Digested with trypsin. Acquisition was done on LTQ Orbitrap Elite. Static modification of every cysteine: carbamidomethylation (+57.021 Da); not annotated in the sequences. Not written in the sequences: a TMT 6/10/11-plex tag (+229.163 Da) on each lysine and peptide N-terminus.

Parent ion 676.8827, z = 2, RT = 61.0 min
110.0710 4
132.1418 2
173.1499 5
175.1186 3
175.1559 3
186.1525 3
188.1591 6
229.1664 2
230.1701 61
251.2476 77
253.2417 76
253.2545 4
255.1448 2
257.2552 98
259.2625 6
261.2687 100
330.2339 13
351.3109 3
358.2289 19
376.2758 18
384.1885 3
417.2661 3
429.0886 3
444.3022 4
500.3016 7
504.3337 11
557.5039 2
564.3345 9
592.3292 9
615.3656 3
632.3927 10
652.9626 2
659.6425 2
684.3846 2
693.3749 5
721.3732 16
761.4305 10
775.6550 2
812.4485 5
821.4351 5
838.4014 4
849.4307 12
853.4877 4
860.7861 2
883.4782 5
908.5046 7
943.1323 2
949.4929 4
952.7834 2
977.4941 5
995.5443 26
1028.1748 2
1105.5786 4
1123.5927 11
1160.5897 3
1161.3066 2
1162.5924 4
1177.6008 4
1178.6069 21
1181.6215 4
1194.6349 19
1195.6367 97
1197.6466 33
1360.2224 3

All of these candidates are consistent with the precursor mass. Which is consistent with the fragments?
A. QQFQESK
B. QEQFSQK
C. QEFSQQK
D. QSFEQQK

Choose D, QSFEQQK.

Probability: 99%
Fragment ions: y1 376.28; y2 504.33; y3 632.39; y4 761.43; y5 908.50; y6 995.54; b1 358.23; b3 592.33; b4 721.37; b5 849.43; b6 977.49; y3-NH3 615.37; a1 330.23; a2 417.27; a3 564.33; a4 693.37; a5 821.44; a6 949.49; whole tag 230.17